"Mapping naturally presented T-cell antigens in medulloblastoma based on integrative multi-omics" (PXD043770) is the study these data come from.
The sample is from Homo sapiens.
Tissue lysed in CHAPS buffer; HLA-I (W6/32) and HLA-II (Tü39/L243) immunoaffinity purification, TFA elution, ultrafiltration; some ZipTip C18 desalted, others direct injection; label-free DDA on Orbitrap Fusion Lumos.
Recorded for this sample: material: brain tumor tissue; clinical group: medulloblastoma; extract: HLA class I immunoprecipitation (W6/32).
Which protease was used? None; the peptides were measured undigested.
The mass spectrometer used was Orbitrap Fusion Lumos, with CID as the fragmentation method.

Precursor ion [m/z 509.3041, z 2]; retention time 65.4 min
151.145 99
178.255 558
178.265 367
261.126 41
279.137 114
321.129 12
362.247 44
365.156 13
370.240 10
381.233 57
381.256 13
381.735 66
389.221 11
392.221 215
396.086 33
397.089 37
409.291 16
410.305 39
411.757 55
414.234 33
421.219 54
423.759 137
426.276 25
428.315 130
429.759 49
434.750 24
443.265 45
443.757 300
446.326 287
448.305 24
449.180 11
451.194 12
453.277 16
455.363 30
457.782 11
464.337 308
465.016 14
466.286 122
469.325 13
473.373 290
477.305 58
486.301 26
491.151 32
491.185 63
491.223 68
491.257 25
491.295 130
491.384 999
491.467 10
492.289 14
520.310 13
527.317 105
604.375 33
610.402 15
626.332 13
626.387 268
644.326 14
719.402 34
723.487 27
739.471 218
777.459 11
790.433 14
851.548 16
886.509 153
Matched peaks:
- 261.126: y2-H2O
- 279.137: y2
- 370.240: b7^2
- 392.221: y3
- 414.234: b4
- 434.750: b8-H2O^2
- 443.757: b8^2
- 477.305: p-CH4SO^2
- 491.295: y4
- 527.317: b5
- 604.375: y5
- 626.387: b6
- 719.402: y6
- 739.471: b7
- 790.433: y7
- 886.509: b8
Best candidate: KVADLVLM[Oxidation]L 99%
Modifications: oxidation on M8
Formula: C46H84N10O13S
Calculated mass: 1016.5940 Da
Stretches of unproven order: K1-V2